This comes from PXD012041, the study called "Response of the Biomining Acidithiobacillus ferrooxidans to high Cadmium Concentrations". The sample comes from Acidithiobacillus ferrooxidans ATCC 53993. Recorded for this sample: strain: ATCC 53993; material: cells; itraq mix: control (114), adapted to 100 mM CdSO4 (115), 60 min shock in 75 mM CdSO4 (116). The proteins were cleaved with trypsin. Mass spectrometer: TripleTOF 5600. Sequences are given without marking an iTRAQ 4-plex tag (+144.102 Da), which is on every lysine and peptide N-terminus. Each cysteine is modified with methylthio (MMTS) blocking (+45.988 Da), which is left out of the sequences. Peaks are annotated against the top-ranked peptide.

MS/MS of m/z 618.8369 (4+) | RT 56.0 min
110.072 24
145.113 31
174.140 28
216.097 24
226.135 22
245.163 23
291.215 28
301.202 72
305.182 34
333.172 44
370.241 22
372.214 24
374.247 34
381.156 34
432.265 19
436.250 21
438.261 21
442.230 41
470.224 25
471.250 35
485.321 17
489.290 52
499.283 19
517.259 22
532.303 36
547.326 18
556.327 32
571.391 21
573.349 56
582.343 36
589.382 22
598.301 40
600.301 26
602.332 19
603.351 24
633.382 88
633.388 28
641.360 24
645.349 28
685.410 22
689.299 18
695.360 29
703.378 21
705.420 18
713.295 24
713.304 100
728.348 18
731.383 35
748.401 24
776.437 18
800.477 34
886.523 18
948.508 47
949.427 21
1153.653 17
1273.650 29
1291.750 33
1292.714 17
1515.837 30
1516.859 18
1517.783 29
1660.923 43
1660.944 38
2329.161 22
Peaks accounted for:
m/z 633.38: y4
m/z 748.40: y5 +D
m/z 948.51: y7 +SI
m/z 1660.94: y12
m/z 333.17: b2 +GM
m/z 470.22: b3 +H
m/z 598.30: b4 +Q
m/z 713.30: b5 +D
m/z 471.25: b10(3+)
m/z 731.38: y5-NH3
m/z 305.18: a2
m/z 442.23: a3
m/z 110.07: immonium H
Rank 1: GMHQDVPKETISIDKGER
Assignment confidence: very strong, 99%
Chemical formula: C97[13C]9H178N29[15N]3O33S
Share of listed intensity explained: 30%
Backbone bonds with an ion: 9 of 17